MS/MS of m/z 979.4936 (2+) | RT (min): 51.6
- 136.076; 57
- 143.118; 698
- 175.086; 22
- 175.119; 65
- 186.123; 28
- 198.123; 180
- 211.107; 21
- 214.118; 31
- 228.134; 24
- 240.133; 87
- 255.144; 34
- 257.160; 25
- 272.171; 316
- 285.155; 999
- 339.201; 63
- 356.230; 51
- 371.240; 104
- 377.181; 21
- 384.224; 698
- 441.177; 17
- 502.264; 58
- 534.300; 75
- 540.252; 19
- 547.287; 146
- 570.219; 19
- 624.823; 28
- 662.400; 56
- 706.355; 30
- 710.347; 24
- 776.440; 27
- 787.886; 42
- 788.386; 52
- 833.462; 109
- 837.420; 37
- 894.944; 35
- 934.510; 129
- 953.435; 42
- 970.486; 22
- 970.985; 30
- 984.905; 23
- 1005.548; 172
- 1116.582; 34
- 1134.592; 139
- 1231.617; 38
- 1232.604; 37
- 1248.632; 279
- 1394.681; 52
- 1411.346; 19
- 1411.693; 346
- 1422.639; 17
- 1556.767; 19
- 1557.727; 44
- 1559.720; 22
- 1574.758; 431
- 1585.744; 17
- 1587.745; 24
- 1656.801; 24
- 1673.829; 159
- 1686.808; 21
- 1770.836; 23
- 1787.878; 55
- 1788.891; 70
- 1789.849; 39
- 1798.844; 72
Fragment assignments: 175.119 y1, 272.171 y2, 371.240 y3, 534.300 y4, 662.400 y5, 776.440 y6, 833.462 y7, 934.510 y8, 1005.548 y9, 1134.592 y10, 1248.632 y11, 624.823 y11 2+, 1411.693 y12, 706.355 y12 2+, 1574.758 y13, 787.886 y13 2+, 1673.829 y14, 837.420 y14 2+, 1787.878 y15, 285.155 b2, 384.224 b3, 547.287 b4, 710.347 b5, 953.435 b7, 1587.745 b13, 1686.808 b14, 255.144 y2-NH3, 1116.582 y10-H2O, 1394.681 y12-NH3, 1557.727 y13-NH3, 1656.801 y14-NH3, 1770.836 y15-NH3, 143.118 a1, 257.160 a2, 356.230 a3, 970.486 precursor-H2O 2+, 970.985 precursor-NH3 2+, 186.123 internal-NV-CO, 214.118 internal-NV, 377.181 internal-NVY, 441.177 internal-YYN, 570.219 internal-YYNE, 136.076 immonium Y, 788.386 y13 2+ M+1, 1788.891 y15 M+1
Best hit: [Carbamidomethyl]-INVYYNEATGNKYVPR
Conf.: high
Lower-ranked matches: n/a
PTMs: carbamidomethylation on the N-terminus | Elemental formula: C88H132N24O27 | Precursor error: +1.7 ppm | Matched intensity: 88% | Backbone bonds with an ion: 15 of 15 | Taxon: Mus musculus

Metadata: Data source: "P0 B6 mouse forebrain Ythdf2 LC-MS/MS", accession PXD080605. Source organism: Mus musculus. Conditions of this sample: strain: C57BL/6; material: forebrain; time: postnatal day 0; genotype: Mettl14 conditional knockout (Nestin-Cre); treatment: Ythdf2 antibody pull-down; extract: co-immunoprecipitation, in-gel digest. Proteins were subjected to digestion with trypsin. The instrument was Q Exactive Plus, and the fragmentation method was HCD.